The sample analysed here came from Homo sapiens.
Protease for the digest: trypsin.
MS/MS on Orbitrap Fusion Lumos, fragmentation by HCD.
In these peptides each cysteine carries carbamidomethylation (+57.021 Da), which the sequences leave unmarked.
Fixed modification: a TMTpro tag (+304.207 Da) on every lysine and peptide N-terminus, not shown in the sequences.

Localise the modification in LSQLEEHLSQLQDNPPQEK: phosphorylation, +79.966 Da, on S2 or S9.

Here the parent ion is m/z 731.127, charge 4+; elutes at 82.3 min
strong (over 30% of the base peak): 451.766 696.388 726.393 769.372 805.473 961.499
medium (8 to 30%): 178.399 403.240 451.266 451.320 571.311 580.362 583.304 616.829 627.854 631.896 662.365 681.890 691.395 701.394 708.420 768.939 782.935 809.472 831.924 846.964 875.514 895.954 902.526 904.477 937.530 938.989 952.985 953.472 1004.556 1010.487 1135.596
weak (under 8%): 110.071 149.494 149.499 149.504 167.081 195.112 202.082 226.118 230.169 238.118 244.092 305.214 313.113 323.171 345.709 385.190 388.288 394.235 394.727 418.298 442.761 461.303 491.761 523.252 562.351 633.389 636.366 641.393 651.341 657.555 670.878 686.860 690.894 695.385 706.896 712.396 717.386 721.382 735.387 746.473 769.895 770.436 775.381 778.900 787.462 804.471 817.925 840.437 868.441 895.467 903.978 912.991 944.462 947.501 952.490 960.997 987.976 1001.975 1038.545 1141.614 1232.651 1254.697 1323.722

Compatible with b7++ at 571.311, b5+ at 875.514 and b6+ at 1004.556: S9. Not compatible: S2. Modified at S9: LSQLEEHLS(ph)QLQDNPPQEK.

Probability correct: 99%
Assignments: 110.071 = immonium H; 195.112 = int. PP; 226.118 = int. PQ; 244.092 = int. QD; 305.214 = tag ion; 323.171 = int. PPQ; 345.709 = y3-H2O++; 394.235 = y4-H2O++; 394.727 = y4-NH3++; 403.240 = y4++; 418.298 = b1+; 442.761 = y5-H2O++; 451.320 = y1+; 451.766 = y5++; 562.351 = y2-H2O+; 571.311 = b7++; 580.362 = y2+; 627.854 = b8++; 633.389 = b3+; 662.365 = b9-H3PO4++; 691.395 = y3-NH3+; 708.420 = y3+; 726.393 = b10-H3PO4++; 746.473 = b4+; 775.381 = b10++; 782.935 = b11-H3PO4++; 787.462 = y4-H2O+; 805.473 = y4+; 831.924 = b11++; 846.964 = b12-H3PO4++; 875.514 = b5+; 895.954 = b12++; 902.526 = y5+; 904.477 = b13-H3PO4++; 944.462 = b13-H2O++; 953.472 = b13++; 961.499 = b14-H3PO4++; 1001.975 = b14-NH3++; 1004.556 = b6+; 1010.487 = b14++; 1141.614 = b7+; 1254.697 = b8+; 1323.722 = b9-H3PO4+